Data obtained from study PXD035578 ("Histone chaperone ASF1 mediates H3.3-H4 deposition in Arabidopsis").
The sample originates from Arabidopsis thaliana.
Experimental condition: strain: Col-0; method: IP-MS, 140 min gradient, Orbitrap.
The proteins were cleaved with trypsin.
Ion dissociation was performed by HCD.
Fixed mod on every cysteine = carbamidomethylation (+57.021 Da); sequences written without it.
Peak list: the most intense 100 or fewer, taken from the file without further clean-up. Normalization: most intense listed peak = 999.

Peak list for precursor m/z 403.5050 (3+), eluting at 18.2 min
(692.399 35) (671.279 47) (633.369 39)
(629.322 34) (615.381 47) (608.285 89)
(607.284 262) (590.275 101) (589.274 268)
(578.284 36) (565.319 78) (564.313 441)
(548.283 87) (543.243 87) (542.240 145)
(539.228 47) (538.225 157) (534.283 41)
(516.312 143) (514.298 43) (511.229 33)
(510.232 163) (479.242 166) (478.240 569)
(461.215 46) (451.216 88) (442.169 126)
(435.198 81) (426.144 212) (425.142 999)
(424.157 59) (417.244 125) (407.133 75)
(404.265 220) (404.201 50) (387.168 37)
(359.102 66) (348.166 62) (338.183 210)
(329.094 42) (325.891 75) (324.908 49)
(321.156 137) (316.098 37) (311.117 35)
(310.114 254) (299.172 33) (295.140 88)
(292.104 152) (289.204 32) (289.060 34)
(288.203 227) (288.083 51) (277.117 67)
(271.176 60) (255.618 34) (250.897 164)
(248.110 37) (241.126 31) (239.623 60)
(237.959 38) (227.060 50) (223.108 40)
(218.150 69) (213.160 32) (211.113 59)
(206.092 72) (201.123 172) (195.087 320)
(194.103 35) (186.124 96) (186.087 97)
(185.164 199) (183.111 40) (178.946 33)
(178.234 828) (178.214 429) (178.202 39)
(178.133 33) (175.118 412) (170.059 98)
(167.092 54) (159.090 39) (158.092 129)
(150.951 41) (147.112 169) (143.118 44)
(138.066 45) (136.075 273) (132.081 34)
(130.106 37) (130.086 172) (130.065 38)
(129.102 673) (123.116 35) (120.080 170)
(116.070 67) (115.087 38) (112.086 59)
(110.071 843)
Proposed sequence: HGDDIEGM(ox)YR
Match confidence: 99%
Mods: oxidation on M8
Elemental formula: C49H73N15O19S
Monoisotopic mass: 1207.4928 Da
Precursor mass error: +0.3 ppm
Backbone bonds with an ion: 7 of 9
Order taken from the database: H1-G2, G7-M8
Fragment ions:
110.071: immonium H
112.086: immonium R-NH3
136.075: immonium Y
158.092: y1-NH3
167.092: a2
175.118: y1
195.087: b2
288.083: internal GDD
292.104: b3-H2O
310.114: b3
311.117: b3 iso1
321.156: y2-NH3
338.183: y2
407.133: b4-H2O
425.142: b4
426.144: b4 iso1
478.240: y4-CH4SO
479.242: y4-CH4SO iso1
510.232: a5
538.225: b5
539.228: b5 iso1
542.240: y4
543.243: y4 iso1
607.284: y5-CH4SO
608.285: y5-CH4SO iso1
671.279: y5